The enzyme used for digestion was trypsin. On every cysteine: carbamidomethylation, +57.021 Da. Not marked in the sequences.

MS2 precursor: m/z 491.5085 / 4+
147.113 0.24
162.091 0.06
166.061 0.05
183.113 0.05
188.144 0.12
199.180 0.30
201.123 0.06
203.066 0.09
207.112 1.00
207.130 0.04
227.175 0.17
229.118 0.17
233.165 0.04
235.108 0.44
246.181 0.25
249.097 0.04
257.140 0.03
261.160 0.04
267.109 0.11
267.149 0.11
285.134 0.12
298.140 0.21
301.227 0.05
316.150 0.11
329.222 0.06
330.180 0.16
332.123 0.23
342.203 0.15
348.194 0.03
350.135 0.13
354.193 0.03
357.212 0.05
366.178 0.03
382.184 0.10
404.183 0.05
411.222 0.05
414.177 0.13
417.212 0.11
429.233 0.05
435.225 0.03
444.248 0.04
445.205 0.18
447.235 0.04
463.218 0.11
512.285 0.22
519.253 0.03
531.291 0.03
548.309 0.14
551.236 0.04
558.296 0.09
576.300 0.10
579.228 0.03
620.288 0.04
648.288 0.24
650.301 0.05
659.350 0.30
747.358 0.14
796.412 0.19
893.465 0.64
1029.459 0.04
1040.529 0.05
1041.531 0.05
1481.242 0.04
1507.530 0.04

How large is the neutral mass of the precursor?
1962.005 Da, obtained as 4 × (m/z − 1.00728).

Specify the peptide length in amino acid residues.
Residues: 16.

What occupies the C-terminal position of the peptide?
Lysine, written K.

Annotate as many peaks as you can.
y1	147.113
a2	199.180
b2	227.175
y2	246.181
int(LDS-H2O)	298.140
int(LDS)	316.150
y5++	330.180
int(DSF-H2O)	332.123
b3	342.203
int(SFI)	348.194
int(DSF)	350.135
y3-H2O	357.212
int(HEV)	366.178
b4-H2O	411.222
int(FHE)	414.177
b4	429.233
int(SFIS)	435.225
y7++	447.235
int(LDSF)	463.218
y4	512.285
a5	548.309
int(HFHE)	551.236
b5-H2O	558.296
b5	576.300
int(PHFHE)	648.288
y5	659.350
int(PHFHEV)	747.358
y6	796.412
y7	893.465
y8	1040.529
y8 M+1	1041.531

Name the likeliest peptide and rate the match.
ILDSFISFFPHFHEVK
Estimated probability: 99%

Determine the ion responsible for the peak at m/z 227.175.
Assignment for m/z 227.175: b2, i.e. the first 2 residues (IL), charge 1+.